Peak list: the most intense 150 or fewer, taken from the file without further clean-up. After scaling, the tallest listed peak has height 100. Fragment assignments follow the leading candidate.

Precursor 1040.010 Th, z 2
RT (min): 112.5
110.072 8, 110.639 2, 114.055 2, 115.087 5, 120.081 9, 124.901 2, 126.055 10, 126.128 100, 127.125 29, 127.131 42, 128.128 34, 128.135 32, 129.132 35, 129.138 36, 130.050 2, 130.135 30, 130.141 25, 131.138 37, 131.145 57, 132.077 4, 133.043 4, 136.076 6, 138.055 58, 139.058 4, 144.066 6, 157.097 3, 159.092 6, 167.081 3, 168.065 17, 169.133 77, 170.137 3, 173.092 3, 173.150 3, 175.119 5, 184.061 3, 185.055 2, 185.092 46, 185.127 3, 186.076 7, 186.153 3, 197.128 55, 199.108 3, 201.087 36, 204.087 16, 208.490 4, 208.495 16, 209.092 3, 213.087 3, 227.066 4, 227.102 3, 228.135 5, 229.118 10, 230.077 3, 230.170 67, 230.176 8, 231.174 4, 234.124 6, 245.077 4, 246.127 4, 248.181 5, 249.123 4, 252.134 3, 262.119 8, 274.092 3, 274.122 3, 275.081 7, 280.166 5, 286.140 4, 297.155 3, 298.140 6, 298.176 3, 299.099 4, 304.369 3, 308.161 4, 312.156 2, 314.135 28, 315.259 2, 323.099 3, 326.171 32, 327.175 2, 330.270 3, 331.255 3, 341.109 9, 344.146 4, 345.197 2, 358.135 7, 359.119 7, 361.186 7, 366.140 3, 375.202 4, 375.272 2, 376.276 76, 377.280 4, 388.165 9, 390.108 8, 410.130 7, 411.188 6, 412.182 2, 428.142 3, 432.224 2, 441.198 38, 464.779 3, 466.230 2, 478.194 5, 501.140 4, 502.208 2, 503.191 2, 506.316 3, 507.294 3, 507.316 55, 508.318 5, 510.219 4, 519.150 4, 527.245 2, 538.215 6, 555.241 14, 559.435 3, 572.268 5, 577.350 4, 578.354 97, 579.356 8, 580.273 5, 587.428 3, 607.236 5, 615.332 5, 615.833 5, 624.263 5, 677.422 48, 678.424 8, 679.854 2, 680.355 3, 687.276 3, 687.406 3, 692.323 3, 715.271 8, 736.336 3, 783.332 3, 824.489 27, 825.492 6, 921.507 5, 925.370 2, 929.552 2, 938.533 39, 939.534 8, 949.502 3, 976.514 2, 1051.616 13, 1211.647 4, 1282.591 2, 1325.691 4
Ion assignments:
376.28	y1
507.32	y2
578.35	y3
677.42	y4
824.49	y5
938.53	y6
1051.62	y7
1211.65	y8
1325.69	y9
114.06	b1
185.09	b2
314.14	b3
411.19	b4
921.51	y6-NH3
167.08	b2-H2O
157.10	a2
286.14	a3
298.14	internal AEP
308.16	internal EPV-H2O
326.17	internal EPV
341.11	internal EDN-H2O
344.15	internal VED
359.12	internal EDN
361.19	internal NFV
375.20	internal INF
388.17	internal NC(cam)I
390.11	internal DNC(cam)
432.22	internal NFVA
441.20	internal PVED
502.21	internal NC(cam)IN
503.19	internal DNC(cam)I
519.15	internal EDNC(cam)
555.24	internal PVEDN
715.27	internal PVEDNC(cam)
120.08	imm. F
133.04	imm. C(cam)
230.17	whole tag
126.13	reporter ion
127.13	reporter ion
127.13	reporter ion
128.13	reporter ion
128.14	reporter ion
129.13	reporter ion
129.14	reporter ion
130.14	reporter ion
130.14	reporter ion
131.14	reporter ion
131.15	reporter ion
231.17	whole tag iso1
327.18	internal EPV iso1
377.28	y1 iso1
508.32	y2 iso1
579.36	y3 iso1
678.42	y4 iso1
825.49	y5 iso1
939.53	y6 iso1
Plausible peptides: {"(ac)-AAEPVEDNC(cam)INFVAMK(tmt)": 0.99}
Monoisotopic mass: 2078.0016 Da; Intensity explained: 66%; Bond coverage: 13 of 15; Measured neutral mass: 2078.005 Da

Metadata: Sample: Homo sapiens. Sample details: run type: fraction series; material: cells; fraction: 3. The enzyme used for digestion was trypsin. For these measurements the instrument was Q Exactive HF and fragmentation was done by HCD.